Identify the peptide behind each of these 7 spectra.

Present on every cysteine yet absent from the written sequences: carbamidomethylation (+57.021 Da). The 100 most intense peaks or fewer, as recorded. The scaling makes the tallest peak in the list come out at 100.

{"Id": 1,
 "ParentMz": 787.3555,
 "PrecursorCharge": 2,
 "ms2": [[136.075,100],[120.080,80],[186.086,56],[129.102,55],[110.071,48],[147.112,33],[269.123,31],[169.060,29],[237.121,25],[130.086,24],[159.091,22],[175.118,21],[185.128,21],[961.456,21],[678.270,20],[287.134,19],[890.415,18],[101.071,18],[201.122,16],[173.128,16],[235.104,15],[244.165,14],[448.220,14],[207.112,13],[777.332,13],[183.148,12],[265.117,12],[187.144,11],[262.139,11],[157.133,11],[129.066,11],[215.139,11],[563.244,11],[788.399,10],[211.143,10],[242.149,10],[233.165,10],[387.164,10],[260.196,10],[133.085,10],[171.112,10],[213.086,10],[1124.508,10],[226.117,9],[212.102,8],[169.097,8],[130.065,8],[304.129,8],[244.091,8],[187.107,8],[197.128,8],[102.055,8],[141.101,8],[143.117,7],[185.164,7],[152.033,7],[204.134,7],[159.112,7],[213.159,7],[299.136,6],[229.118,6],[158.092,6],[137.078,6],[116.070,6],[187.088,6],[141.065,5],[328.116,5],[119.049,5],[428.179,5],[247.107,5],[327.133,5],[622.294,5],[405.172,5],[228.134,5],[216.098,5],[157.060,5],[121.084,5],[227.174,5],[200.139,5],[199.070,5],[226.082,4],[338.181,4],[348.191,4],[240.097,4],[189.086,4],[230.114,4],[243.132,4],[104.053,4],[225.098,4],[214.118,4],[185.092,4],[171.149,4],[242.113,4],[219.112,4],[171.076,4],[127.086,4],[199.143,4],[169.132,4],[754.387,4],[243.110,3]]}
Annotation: 147.112 y1 +K, 262.139 y2 +D, 448.220 y3 +W, 563.244 y4 +D, 678.270 y5 +D, 777.332 y6 +V, 890.415 y7 +L, 961.456 y8 +A, 1124.508 y9 +Y, 186.086 b2 +GQ, 287.134 b3 +T, 129.102 y1-H2O, 130.086 y1-NH3, 169.060 b2-NH3, 269.123 b3-H2O, 158.092 a2, 348.191 YAL internal, 428.179 TYY internal, 101.071 Q immonium, 136.075 Y immonium, 159.091 W immonium, 137.078 Y immonium+i, 187.088 b2+i
Suggested sequence: GQTYYALVDDWDK
Reliability: 0.90
Lower-ranked matches: none close
Modified residues: none
Intensity explained: 43%

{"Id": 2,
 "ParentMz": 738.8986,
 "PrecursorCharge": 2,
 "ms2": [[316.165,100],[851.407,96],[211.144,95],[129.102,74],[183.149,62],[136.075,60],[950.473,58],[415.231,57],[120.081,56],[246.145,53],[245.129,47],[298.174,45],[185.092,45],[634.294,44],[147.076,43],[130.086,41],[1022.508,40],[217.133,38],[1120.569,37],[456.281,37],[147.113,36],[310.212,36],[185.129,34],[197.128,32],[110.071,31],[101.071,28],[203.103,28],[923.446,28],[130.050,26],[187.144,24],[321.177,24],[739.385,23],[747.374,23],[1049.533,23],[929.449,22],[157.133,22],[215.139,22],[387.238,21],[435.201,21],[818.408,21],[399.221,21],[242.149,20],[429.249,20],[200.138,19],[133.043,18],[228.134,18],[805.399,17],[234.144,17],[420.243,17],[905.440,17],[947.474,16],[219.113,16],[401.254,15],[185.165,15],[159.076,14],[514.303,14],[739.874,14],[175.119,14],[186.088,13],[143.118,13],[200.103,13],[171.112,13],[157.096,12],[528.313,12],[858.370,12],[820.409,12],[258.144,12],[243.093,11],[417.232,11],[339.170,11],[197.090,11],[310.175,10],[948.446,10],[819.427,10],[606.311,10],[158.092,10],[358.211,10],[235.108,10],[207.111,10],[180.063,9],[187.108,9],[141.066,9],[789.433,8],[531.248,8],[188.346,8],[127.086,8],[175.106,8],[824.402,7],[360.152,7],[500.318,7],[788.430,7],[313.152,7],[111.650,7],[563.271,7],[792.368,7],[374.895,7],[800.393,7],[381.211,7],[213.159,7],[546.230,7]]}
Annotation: 147.113 y1 +K, 435.201 y3 +CQ, 634.294 y5 +AQ, 747.374 y6 +I, 818.408 y7 +A, 203.103 b2 +TT, 417.232 b4 +LT, 129.102 y1-H2O, 130.086 y1-NH3, 258.144 y2-NH3, 546.230 y4-NH3, 929.449 y8-NH3, 185.092 b2-H2O, 298.174 b3-H2O, 399.221 b4-H2O, 175.106 a2, 101.071 Q immonium, 133.043 C(cam) immonium
Suggested sequence: TTLTLQAIAQCQK as its M+1 isotope
Reliability: 0.99
Lower-ranked matches: none close
Modified residues: only the fixed ones
Intensity explained: 21%

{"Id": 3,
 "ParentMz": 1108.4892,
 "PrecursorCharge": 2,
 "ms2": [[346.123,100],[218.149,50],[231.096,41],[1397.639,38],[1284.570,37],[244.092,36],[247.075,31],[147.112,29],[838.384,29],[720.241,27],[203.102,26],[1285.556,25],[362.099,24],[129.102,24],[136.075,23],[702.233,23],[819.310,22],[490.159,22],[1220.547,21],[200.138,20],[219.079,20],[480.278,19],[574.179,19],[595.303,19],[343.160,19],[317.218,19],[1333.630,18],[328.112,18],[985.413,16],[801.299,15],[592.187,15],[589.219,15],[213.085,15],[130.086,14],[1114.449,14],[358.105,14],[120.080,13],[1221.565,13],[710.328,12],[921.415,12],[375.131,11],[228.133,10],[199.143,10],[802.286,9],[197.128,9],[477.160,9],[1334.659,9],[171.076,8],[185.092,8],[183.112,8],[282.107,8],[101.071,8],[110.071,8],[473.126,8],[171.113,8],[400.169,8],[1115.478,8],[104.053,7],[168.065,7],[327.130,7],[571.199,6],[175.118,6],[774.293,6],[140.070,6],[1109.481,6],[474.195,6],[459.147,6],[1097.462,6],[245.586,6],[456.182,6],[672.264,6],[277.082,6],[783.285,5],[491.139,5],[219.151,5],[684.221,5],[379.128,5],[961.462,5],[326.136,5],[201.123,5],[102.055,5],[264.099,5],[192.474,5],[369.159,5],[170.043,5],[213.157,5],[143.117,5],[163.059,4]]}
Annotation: 147.112 y1 +K, 218.149 y2 +A, 317.218 y3 +V, 480.278 y4 +Y, 595.303 y5 +D, 710.328 y6 +D, 838.384 y8 +GA, 985.413 y9 +M[Oxidation], 1114.449 y10 +E, 1284.570 y12 +GL, 1397.639 y13 +L, 231.096 b2 +TE, 346.123 b3 +D, 477.160 b4 +M, 592.187 b5 +D, 720.241 b6 +Q, 819.310 b7 +V, 129.102 y1-H2O, 130.086 y1-NH3, 200.138 y2-H2O, 201.123 y2-NH3, 213.085 b2-H2O, 328.112 b3-H2O, 459.147 b4-H2O, 574.179 b5-H2O, 702.233 b6-H2O, 801.299 b7-H2O, 802.286 b7-NH3, 203.102 a2, 143.117 LG-CO internal, 171.113 LG internal, 213.157 VL internal, 219.079 DM-CO internal, 228.133 QV internal, 244.092 DQ internal, 247.075 DM internal, 277.082 EM[Oxidation] internal, 343.160 DQV internal, 362.099 DMD internal, 375.131 MDQ internal, 474.195 MDQV internal, 490.159 DMDQ internal, 491.139 EDMD internal, 101.071 Q immonium, 102.055 E immonium, 104.053 M immonium, 136.075 Y immonium, 219.151 y2+i
Suggested sequence: TEDMDQVLGLEM[Oxidation]GADDYVAK
Reliability: 0.99
Lower-ranked matches: none close
Modified residues: oxidation on M12
Intensity explained: 74%

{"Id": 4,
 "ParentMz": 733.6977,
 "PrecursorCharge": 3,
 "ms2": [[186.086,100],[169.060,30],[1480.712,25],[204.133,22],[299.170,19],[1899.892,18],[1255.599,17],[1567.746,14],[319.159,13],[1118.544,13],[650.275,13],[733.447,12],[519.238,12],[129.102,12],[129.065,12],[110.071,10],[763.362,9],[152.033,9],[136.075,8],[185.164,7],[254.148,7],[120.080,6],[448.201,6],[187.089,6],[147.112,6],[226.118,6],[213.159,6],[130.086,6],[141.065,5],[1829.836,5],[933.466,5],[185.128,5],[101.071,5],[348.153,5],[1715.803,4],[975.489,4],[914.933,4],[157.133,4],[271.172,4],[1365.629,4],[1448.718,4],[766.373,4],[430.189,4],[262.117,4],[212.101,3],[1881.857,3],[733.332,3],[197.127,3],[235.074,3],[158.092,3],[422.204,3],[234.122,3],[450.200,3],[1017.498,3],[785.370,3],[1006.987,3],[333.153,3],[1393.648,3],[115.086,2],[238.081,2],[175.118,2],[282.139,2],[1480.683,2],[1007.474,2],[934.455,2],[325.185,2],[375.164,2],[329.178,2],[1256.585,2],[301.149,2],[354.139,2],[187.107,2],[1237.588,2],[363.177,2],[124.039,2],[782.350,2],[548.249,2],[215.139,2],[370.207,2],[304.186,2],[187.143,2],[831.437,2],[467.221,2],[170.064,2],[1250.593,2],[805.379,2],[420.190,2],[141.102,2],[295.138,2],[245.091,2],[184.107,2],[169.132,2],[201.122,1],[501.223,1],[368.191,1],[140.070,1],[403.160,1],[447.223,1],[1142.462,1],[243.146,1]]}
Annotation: 147.112 y1 +K, 204.133 y2 +G, 319.159 y3 +D, 448.201 y4 +E, 519.238 y5 +A, 650.275 y6 +M, 763.362 y7 +I, 933.466 y9 +GI, 1118.544 y11 +GQ, 1255.599 y12 +H, 1480.712 y14 +PQ, 1567.746 y15 +S, 914.933 y17²⁺ +NF, 1899.892 y18 +A, 1006.987 y19²⁺ +I, 186.086 b2 +GQ, 299.170 b3 +I, 370.207 b4 +A, 129.102 y1-H2O, 130.086 y1-NH3, 187.107 y2-NH3, 301.149 y3-H2O, 430.189 y4-H2O, 501.223 y5-H2O, 1237.588 y12-H2O, 169.060 b2-NH3, 467.221 b5-NH3, 158.092 a2, 271.172 a3, 157.133 IA-CO internal, 185.128 IA internal, 226.118 PQ internal, 234.122 NF-CO internal, 262.117 NF internal, 333.153 ANF internal, 363.177 PQH internal, 101.071 Q immonium, 110.071 H immonium, 120.080 F immonium, 170.064 b2-NH3+i, 187.089 b2+i
Suggested sequence: GQIANFSPQHGQGIIMAEDGK as its M+1 isotope
Reliability: 0.99
Lower-ranked matches: none close
Modified residues: none
Intensity explained: 70%

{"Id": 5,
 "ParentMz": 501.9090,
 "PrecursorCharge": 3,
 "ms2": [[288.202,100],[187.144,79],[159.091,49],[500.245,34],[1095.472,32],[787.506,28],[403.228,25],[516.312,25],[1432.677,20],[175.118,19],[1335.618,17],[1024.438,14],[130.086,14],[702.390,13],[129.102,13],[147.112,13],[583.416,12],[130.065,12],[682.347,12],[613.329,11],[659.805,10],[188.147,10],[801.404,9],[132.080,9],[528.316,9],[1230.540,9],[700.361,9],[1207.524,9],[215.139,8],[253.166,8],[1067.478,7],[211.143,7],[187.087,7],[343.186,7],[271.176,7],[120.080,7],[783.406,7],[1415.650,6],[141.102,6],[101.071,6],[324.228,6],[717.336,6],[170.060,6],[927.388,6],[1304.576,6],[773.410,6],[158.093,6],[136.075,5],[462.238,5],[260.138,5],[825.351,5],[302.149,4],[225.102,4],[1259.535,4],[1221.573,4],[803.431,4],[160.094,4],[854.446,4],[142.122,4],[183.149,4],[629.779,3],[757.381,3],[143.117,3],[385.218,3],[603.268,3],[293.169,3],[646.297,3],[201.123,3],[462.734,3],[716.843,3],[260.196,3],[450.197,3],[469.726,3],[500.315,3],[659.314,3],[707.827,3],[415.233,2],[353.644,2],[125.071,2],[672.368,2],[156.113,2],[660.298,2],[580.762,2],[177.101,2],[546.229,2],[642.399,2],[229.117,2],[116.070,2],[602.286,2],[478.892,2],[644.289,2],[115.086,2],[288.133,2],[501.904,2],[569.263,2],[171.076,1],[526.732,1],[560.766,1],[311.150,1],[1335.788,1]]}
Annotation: 147.112 y1 +K, 560.766 y9²⁺, 1221.573 y10 +T, 1335.618 y11 +N, 1432.677 y12 +P, 716.843 y12²⁺, 1095.472 b10, 129.102 y1-H2O, 130.086 y1-NH3, 602.286 y10-H2O²⁺, 659.314 y11-H2O²⁺, 659.805 y11-NH3²⁺, 1415.650 y12-NH3, 707.827 y12-H2O²⁺, 141.102 a2, 1067.478 a10, 501.904 precursor³⁺, 120.080 F immonium, 136.075 Y immonium
Suggested sequence: APNTVANFLEYVK with a calcium ion in place of two protons (+37.947 Da) (unlocalised)
Reliability: 0.90
Lower-ranked matches: none close

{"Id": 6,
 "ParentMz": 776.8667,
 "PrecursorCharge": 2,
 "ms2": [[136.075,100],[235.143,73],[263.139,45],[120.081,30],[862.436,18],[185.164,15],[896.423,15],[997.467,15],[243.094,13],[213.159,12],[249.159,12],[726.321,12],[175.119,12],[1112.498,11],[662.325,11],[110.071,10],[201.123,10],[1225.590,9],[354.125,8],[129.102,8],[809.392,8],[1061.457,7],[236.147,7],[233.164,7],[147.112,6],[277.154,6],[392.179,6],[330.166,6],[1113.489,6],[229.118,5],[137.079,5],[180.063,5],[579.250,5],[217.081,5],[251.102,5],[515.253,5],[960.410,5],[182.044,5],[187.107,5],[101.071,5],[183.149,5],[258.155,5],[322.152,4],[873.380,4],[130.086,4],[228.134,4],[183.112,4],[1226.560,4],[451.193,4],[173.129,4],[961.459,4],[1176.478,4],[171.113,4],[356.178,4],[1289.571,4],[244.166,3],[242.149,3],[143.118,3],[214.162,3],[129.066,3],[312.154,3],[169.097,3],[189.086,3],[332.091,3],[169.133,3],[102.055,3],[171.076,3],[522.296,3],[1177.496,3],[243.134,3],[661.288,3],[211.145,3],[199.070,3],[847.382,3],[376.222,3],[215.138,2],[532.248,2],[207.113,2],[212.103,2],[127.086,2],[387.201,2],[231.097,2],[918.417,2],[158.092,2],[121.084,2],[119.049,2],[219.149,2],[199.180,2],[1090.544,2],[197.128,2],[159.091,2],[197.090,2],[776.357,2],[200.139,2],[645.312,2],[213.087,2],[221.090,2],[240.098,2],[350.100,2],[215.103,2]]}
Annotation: 175.119 y1 +R, 322.152 y2 +M[Oxidation], 451.193 y3 +E, 579.250 y4 +Q, 726.321 y5 +F, 873.380 y6 +F, 960.410 y7 +S, 1061.457 y8 +T, 1176.478 y9 +D, 1289.571 y10 +L, 263.139 b2 +VY, 376.222 b3 +L, 158.092 y1-NH3, 258.155 y2-CH4SO, 515.253 y4-CH4SO, 662.325 y5-CH4SO, 809.392 y6-CH4SO, 896.423 y7-CH4SO, 997.467 y8-CH4SO, 1112.498 y9-CH4SO, 235.143 a2, 776.357 precursor²⁺, 171.076 TS-H2O internal, 189.086 TS internal, 199.070 DT-H2O internal, 201.123 LD-CO internal, 217.081 DT internal, 229.118 LD internal, 249.159 YL-CO internal, 277.154 YL internal, 312.154 LDT-H2O internal, 330.166 LDT internal, 392.179 YLD internal, 101.071 Q immonium, 102.055 E immonium, 120.081 F immonium, 136.075 Y immonium, 121.084 F immonium+i, 137.079 Y immonium+i, 236.147 a2+i
Suggested sequence: VYLDTSFFQEM[Oxidation]R as its M+1 isotope
Reliability: 0.90
Lower-ranked matches: none close
Modified residues: oxidation on M11
Intensity explained: 65%

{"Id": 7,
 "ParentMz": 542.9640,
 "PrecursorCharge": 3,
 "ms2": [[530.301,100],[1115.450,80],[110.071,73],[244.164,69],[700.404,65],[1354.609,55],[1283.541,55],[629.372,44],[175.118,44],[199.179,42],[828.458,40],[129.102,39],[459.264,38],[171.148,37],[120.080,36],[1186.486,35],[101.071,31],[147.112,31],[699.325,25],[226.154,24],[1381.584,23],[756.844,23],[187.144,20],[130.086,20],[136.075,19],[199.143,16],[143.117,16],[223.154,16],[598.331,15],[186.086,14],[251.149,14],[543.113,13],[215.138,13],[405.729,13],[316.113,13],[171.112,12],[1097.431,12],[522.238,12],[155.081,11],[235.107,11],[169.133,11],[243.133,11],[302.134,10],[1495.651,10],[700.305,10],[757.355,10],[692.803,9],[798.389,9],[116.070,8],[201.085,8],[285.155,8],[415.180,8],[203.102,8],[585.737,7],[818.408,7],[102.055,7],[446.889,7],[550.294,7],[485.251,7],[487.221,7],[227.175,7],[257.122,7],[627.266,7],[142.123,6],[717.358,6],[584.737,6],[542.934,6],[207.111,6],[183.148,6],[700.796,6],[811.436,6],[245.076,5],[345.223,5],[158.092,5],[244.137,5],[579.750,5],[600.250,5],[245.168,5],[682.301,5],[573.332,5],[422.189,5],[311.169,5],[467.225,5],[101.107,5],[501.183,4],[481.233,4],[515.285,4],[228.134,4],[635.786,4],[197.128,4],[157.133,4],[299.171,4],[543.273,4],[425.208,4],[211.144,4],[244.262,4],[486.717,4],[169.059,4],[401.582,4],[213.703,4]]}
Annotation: 175.118 y1 +R, 345.223 y3 +AV, 459.264 y4 +N, 530.301 y5 +A, 629.372 y6 +V, 700.404 y7 +A, 828.458 y8 +Q, 199.143 b2 +VV, 699.325 b7, 798.389 b8 +V, 158.092 y1-NH3, 811.436 y8-NH3, 481.233 b5-H2O, 682.301 b7-NH3, 171.148 a2, 257.122 ANA internal, 285.155 VGQ internal, 299.171 AVQ internal, 316.113 DEA internal, 415.180 DEAV internal, 101.071 Q immonium, 102.055 E immonium
Suggested sequence: VVGQDEAVQAVANAVR as its M+1 isotope
Reliability: 0.90
Lower-ranked matches: none close
Modified residues: none
Intensity explained: 32%

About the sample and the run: The sample was digested using trypsin. Instrument: Q Exactive. Fragment peaks have been charge-reduced to 1+ wherever their charge could be determined.